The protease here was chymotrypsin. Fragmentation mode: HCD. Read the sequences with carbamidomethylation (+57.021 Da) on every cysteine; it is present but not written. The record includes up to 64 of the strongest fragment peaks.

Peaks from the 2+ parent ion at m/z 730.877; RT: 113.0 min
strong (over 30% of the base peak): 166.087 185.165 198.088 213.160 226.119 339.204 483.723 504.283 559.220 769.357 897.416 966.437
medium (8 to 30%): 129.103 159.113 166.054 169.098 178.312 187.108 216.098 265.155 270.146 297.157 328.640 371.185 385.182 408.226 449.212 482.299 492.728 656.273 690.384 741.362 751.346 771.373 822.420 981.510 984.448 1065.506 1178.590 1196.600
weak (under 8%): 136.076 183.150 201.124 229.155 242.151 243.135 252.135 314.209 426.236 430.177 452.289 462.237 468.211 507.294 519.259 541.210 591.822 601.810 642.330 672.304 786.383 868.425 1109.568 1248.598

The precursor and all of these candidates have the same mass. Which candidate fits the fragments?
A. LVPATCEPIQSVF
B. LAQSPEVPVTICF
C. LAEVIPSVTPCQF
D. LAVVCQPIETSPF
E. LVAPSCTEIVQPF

It's A: LVPATCEPIQSVF.

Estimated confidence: 99%
Assignments: 166.087 y1; 185.165 a2; 213.160 b2; 252.135 internal-PAT-H2O; 265.155 y2; 270.146 internal-PAT; 339.204 internal-PIQ; 426.236 internal-PIQS; 430.177 internal-PATC; 462.237 y4-H2O; 482.299 b5; 559.220 internal-PATCE; 642.330 b6; 656.273 internal-PATCEP; 690.384 y6; 771.373 b7; 868.425 b8; 981.510 b9; 1109.568 b10; 1178.590 b11-H2O; 1196.600 b11; 1248.598 y11